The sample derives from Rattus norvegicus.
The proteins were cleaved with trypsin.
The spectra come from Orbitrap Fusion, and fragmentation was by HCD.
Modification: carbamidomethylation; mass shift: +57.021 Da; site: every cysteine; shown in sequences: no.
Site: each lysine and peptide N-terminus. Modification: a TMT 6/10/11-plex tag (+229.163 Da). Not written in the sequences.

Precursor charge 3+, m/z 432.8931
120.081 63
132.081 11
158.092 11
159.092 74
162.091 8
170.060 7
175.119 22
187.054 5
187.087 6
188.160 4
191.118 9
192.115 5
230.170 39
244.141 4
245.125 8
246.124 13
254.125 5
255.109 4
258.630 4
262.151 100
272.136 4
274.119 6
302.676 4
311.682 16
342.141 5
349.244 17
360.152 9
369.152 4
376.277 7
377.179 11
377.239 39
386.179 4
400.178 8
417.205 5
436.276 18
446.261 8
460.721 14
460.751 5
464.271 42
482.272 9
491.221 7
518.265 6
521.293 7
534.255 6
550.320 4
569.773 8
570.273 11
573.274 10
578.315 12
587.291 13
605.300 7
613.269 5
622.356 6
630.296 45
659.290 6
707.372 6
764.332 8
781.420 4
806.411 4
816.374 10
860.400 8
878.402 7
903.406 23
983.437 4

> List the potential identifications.
1) FSWGGRDSR - 0.99

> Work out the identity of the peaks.
  175.12 y1
  262.15 y2
  377.18 y3
  417.21 y7++
  460.72 y8++
  377.24 b1
  464.27 b2
  707.37 b4
  460.75 b6++
  518.27 b7++
  158.09 y1-NH3
  244.14 y2-H2O
  245.13 y2-NH3
  360.15 y3-NH3
  258.63 y4-NH3++
  573.27 y5-NH3
  630.30 y6-NH3
  816.37 y7-NH3
  903.41 y8-NH3
  446.26 b2-H2O
  349.24 a1
  436.28 a2
  622.36 a3
  246.12 internal-SW-CO
  272.14 internal-RD
  274.12 internal-SW
  386.18 internal-GGRD
  120.08 imm F
  159.09 imm W
  230.17 whole tag

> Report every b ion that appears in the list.
b1, b2, b4, b6 and b7.

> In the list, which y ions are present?
y1, y2, y3, y7 and y8.

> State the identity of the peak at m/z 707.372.
m/z 707.372 corresponds to b4, i.e. the first 4 residues (FSWG), charge 1+.